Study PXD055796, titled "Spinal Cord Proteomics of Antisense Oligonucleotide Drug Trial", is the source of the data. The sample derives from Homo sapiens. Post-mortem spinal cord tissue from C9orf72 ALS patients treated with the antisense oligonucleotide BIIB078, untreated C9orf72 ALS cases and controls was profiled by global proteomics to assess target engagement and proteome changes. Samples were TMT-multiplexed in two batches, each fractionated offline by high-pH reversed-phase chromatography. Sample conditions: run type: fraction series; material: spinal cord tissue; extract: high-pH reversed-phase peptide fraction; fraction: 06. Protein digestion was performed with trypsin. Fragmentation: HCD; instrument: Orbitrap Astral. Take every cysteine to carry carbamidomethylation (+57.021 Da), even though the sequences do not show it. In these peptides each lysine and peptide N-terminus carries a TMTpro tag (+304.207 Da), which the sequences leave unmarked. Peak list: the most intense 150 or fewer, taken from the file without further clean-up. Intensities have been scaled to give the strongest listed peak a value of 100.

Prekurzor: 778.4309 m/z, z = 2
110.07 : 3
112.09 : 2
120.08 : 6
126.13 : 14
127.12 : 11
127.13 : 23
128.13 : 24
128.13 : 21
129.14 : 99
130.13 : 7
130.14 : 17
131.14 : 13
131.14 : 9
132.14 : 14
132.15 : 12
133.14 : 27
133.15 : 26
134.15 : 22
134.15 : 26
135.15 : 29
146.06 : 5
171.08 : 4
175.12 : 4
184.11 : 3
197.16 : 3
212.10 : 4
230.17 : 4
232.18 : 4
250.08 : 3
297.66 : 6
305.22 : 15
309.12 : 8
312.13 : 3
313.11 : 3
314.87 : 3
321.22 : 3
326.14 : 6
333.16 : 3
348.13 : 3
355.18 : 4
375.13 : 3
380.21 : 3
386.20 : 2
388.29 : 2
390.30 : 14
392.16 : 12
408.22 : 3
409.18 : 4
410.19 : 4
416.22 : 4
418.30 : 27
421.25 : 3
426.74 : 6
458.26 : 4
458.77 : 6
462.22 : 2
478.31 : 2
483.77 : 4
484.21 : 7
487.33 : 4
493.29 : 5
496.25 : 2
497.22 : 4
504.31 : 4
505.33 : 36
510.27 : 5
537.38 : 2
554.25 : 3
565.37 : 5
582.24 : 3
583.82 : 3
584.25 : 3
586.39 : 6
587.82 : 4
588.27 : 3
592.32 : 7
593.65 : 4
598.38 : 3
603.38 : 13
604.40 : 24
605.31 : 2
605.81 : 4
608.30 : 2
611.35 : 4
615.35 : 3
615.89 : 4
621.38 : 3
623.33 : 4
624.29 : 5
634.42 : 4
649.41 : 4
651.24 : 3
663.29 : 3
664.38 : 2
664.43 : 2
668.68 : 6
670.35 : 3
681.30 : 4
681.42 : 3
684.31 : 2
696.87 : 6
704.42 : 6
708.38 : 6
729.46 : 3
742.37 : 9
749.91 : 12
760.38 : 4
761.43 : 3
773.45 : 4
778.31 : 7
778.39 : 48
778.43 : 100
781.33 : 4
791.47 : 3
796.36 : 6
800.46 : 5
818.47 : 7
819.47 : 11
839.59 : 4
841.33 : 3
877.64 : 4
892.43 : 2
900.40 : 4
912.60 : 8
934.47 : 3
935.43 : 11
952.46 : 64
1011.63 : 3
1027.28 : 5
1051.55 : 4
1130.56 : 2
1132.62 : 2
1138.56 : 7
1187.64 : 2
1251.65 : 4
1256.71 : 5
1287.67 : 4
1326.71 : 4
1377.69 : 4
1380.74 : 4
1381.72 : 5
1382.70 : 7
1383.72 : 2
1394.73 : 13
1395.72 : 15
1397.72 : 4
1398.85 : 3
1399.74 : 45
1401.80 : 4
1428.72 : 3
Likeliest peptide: ISVPGPMGPSGPR
Conf.: 0.40
Alternatives: other, 0.60
Fragment annotation:
112.09 R-NH3 immonium
126.13 reporter
127.12 reporter
127.13 reporter
128.13 reporter
128.13 reporter
129.14 reporter
130.13 reporter
130.14 reporter
131.14 reporter
131.14 reporter
132.14 reporter
132.15 reporter
133.14 reporter
133.15 reporter
134.15 reporter
134.15 reporter
135.15 reporter
175.12 y1
305.22 cleaved tag
390.30 a1
416.22 y4
418.30 b1
496.25 y5-NH3
505.33 b2
586.39 b3-H2O
604.40 b3
684.31 y7-NH3
778.43 precursor++
935.43 y10-NH3
952.46 y10
1138.56 y12
1381.72 b12